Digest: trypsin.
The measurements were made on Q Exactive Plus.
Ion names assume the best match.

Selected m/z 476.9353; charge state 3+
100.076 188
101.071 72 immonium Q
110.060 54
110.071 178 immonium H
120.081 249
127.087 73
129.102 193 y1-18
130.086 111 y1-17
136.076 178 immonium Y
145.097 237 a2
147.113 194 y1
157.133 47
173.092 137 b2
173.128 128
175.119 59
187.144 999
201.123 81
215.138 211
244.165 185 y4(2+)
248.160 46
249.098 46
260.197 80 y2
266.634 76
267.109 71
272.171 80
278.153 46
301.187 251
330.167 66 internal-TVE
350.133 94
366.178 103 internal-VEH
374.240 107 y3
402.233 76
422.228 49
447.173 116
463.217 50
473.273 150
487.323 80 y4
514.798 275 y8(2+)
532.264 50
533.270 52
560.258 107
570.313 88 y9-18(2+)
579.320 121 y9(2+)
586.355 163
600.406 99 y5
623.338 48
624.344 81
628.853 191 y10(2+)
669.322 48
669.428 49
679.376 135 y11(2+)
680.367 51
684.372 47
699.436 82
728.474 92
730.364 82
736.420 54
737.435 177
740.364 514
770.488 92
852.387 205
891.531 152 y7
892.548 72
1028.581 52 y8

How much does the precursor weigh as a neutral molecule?
It is 1427.784 Da, since (m/z − 1.00728) × 3 gives that value.

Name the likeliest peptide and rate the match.
1. ATVEHYQLINLK 0.99

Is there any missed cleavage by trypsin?
Zero.

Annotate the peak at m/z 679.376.
It is y11(2+) at m/z 679.376: the last 11 residues (TVEHYQLINLK), charge 2+.

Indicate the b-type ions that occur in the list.
b2.